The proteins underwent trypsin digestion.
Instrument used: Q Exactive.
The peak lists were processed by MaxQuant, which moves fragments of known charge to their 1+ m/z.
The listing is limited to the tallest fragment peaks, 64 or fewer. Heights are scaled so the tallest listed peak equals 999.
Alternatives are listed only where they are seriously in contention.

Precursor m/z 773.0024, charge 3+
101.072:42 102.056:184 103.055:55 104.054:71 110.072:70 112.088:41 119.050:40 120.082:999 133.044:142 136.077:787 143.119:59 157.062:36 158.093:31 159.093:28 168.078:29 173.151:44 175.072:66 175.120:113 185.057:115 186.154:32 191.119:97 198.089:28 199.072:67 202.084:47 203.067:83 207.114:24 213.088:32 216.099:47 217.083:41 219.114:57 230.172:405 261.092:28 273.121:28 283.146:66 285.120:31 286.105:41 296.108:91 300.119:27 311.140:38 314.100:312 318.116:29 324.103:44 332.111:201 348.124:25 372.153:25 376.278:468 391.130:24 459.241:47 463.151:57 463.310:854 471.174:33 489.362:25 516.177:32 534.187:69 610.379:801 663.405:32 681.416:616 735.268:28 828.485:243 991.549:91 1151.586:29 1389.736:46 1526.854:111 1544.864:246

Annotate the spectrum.
y1 +K[TMT6plex] (376.278), y2 +S (463.310), y3 +F (610.379), y4 +A (681.416), y5 +F (828.485), y6 +Y (991.549), y7 +C[Carbamidomethyl] (1151.586), b2 +DS (203.067), b3 +E (332.111), b4 +M (463.151), b5 +A (534.187), b7 +NS (735.268), y4-H2O (663.405), b2-H2O (185.057), b3-H2O (314.100), b5-H2O (516.177), a2 (175.072), internal FA-CO (191.119), internal NT-H2O (198.089), internal SE-H2O (199.072), internal NS (202.084), internal NT (216.099), internal SE (217.083), internal FA (219.114), internal EM (261.092), internal ANS (273.121), internal YF-CO (283.146), internal C[Carbamidomethyl]Y-CO (296.108), internal YF (311.140), internal C[Carbamidomethyl]Y (324.103), internal SEM (348.124), internal TEC[Carbamidomethyl] (391.130), internal C[Carbamidomethyl]YF (471.174), Imm-E (102.056), Imm-M (104.054), Imm-F (120.082), Imm-C(cam) (133.044), Imm-Y (136.077), tag ion (230.172)

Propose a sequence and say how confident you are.
DSEMANSSNTEC[Carbamidomethyl]YFAFSK[TMT6plex], probability 99%

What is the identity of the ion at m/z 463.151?
The ion b4 gives the peak at m/z 463.151; it corresponds to the first 4 residues (DSEM), charge 1+.

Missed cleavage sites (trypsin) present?
Count: 0.